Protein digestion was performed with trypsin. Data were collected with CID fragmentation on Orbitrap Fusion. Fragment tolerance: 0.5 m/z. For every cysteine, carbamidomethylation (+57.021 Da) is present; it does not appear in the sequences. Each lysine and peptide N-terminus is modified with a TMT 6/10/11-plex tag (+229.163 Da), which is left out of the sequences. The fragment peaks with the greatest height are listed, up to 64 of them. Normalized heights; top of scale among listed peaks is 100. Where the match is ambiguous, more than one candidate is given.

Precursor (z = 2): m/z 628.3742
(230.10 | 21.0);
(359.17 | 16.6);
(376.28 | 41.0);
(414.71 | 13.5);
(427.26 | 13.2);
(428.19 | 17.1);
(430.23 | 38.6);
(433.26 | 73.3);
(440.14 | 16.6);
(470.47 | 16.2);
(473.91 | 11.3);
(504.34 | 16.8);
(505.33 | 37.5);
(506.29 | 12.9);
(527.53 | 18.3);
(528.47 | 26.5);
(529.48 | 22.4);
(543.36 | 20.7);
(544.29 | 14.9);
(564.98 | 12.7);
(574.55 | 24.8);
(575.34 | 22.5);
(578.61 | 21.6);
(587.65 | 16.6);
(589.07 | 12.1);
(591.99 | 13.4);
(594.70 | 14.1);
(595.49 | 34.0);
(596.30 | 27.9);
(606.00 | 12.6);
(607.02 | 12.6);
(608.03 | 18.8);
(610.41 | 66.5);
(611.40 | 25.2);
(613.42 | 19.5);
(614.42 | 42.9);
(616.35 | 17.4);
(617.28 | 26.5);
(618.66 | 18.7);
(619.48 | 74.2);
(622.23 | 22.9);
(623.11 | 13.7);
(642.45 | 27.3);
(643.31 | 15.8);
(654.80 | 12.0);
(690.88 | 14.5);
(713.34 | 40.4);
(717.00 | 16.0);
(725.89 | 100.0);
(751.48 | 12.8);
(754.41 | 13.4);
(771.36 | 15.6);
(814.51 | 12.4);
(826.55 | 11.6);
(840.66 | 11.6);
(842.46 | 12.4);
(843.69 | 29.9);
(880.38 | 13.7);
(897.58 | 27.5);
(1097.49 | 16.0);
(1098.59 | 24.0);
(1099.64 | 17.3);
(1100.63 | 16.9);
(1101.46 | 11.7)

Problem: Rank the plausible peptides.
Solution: EALAHEK (99%)

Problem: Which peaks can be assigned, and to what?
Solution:
m/z 359.17: b1+
m/z 376.28: y1+
m/z 430.23: b2+
m/z 505.33: y2+
m/z 506.29: y2+ isotope
m/z 543.36: b3+
m/z 614.42: b4+
m/z 619.48: precursor-H2O++
m/z 642.45: y3+
m/z 713.34: y4+
m/z 751.48: b5+
m/z 826.55: y5+
m/z 897.58: y6+

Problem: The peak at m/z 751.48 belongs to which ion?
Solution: m/z 751.48: b5+, the first 5 residues (EALAH), charge 1+.

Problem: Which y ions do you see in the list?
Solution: y1, y2, y3, y4, y5 and y6.

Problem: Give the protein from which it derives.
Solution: C-Maf-inducing protein (CMIP, Q8IY22), residues 485 to 491.